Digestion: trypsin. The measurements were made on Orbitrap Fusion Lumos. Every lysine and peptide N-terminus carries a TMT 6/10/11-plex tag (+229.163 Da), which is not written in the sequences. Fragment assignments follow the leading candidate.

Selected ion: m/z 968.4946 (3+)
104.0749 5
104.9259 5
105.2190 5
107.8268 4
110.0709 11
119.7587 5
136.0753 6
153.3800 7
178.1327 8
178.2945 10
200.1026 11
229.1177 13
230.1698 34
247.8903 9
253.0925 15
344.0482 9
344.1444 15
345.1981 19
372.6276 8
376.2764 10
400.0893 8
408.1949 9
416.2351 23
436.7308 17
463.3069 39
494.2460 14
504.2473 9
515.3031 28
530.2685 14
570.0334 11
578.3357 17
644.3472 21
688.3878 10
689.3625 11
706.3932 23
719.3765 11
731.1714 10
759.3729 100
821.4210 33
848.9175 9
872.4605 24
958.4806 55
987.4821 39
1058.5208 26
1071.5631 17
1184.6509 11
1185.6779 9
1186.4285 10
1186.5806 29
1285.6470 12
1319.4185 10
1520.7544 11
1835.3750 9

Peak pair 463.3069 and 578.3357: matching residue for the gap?
The gap amounts to 115.0288; the matching residue is aspartate (D) at residue mass 115.0269.

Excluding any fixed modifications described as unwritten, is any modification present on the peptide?
No.

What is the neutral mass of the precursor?
Neutral mass = 3 × (m/z − 1.00728) = 2902.462 Da.

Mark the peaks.
376.2764: y1+ +K, 463.3069: y2+ +S, 578.3357: y3+ +D, 706.3932: y4+ +Q, 821.4210: y5+ +D, 958.4806: y6+ +H, 1071.5631: y7+ +I, 1184.6509: y8+ +I, 345.1981: b1+ +D, 416.2351: b2+ +A, 515.3031: b3+ +V, 644.3472: b4+ +E, 759.3729: b5+ +D, 872.4605: b6+ +I, 987.4821: b7+ +D, 1058.5208: b8+ +A, 1186.5806: b9+ +Q, 1285.6470: b10+ +V, 688.3878: y4-H2O+, 689.3625: y4-NH3+, 200.1026: int AQ, 229.1177: int VE, 253.0925: int HD, 344.1444: int VED, 110.0709: imm. H, 136.0753: imm. Y, 230.1698: tag ion

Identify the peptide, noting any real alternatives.
DAVEDIDAQVVDGYIIHDQDSK - firm

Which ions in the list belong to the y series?
y1, y2, y3, y4, y5, y6, y7 and y8.